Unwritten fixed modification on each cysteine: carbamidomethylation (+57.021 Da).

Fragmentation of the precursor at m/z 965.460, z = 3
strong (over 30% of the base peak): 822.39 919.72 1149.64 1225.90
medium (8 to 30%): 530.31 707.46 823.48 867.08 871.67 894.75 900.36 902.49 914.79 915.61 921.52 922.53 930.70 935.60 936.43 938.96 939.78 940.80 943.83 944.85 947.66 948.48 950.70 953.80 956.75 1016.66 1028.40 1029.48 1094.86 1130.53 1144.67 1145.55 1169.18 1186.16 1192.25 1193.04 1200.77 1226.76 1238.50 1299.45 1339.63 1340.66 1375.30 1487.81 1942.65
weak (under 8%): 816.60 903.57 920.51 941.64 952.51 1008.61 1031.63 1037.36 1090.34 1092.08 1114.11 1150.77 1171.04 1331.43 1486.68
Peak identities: y7 (707.46), y8 +D (822.39), y9 +V (921.52), y10 +S (1008.61), y12 +DD (1238.50), y13 +T (1339.63), y14 +F (1486.68), b9 (1016.66), b10 +Q (1144.67), b16(2+) (943.83), b18(2+) +SV (1037.36), b19(2+) +D (1094.86), b24(2+) (1331.43), y16-H2O(2+) (867.08), y8 M+1 (823.48), b10 M+1 (1145.55), y13 M+1 (1340.66), y14 M+1 (1487.81)
Candidate peptides:
1. VKNEMLTSLQTYFTDDSVDTGSEVSK (confident)
Modified residues: none | Elemental formula: C123H196N30O48S | Monoisotopic mass: 2893.3539 Da | Matched intensity: 25% | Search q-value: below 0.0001 | Source protein: Tetraspanin (A0A8W8KQ10) | Taxon: Magallana gigas | Observed mass: 2893.358 Da | Order not fixed by the main ion series: V1-L9, T11-Y12, T20-V24, S25-K26

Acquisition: In terms of species, the sample is from Magallana gigas. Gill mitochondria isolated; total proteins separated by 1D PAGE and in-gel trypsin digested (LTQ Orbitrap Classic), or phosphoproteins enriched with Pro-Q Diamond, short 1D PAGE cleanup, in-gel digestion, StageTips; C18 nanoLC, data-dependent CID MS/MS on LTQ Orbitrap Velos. Sample details: material: gill mitochondria; extract: phosphoprotein-enriched mitochondrial proteins. The peptides come from proteins digested with trypsin. Low-resolution MS/MS; allow 0.5 m/z on fragment masses.